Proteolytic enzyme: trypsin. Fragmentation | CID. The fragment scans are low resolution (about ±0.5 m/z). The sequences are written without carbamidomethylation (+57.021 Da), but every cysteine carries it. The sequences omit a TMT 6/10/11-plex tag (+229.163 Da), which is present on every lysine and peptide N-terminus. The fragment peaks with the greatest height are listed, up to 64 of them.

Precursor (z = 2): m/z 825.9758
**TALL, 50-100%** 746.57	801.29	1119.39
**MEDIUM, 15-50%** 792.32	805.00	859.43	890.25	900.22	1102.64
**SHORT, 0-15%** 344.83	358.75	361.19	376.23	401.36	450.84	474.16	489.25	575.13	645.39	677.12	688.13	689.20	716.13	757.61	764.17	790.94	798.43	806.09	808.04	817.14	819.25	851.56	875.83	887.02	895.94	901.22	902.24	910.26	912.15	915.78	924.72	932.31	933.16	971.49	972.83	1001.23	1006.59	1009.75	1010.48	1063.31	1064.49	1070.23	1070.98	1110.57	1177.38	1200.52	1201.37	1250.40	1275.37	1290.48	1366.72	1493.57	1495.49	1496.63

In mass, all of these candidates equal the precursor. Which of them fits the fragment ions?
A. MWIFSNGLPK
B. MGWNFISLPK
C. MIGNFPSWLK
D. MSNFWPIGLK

Choice C, MIGNFPSWLK. The matched b and y ions number 6 for A, 6 for B, 11 for C and 6 for D.

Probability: 98%
Annotation: 361.19 = b1, 376.23 = y1, 474.16 = b2, 489.25 = y2, 645.39 = b4, 792.32 = b5, 817.14 = p-H2O(2+), 859.43 = y5, 1006.59 = y6